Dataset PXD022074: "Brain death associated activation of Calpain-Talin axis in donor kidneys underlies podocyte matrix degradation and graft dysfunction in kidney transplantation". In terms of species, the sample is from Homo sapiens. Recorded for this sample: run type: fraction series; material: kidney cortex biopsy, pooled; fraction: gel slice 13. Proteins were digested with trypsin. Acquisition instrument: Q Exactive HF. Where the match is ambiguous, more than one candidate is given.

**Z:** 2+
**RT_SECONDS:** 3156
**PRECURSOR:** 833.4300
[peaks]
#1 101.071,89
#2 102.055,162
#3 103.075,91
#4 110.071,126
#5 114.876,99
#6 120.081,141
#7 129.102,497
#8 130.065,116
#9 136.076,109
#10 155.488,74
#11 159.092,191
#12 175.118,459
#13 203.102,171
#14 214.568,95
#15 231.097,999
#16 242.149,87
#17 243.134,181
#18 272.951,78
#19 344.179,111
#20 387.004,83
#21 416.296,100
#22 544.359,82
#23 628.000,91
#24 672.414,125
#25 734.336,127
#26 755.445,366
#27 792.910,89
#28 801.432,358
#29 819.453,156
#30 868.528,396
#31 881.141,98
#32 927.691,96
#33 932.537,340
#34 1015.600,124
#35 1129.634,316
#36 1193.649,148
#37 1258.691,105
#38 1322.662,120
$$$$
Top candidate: TELENFIM[Oxidation]QQIKR (90%)
Modifications: oxidation on M8
Elemental formula: C72H120N20O23S
Calculated monoisotopic mass: 1664.8556 Da
Mass error: -6.1 ppm
Bonds covered: 9 of 12
Protein: UDP-glucuronosyltransferase 2B7 (UGT2B7, P16662)
Protein positions: 84-96
Residues the ladder does not order: T1-E2, N5-F6, I11-K12
Peaks accounted for: 175.118 y1 | 416.296 y3 | 544.359 y4 | 672.414 y5 | 819.453 y6 | 932.537 y7 | 1193.649 y9 | 231.097 b2 | 344.179 b3 | 734.336 b6 | 1015.600 y8-CH4SO | 1258.691 y10-CH4SO | 203.102 a2 | 801.432 precursor-CH4SO++ | 242.149 int. QI | 243.134 int. EL | 101.071 immonium Q | 102.055 immonium E | 120.081 immonium F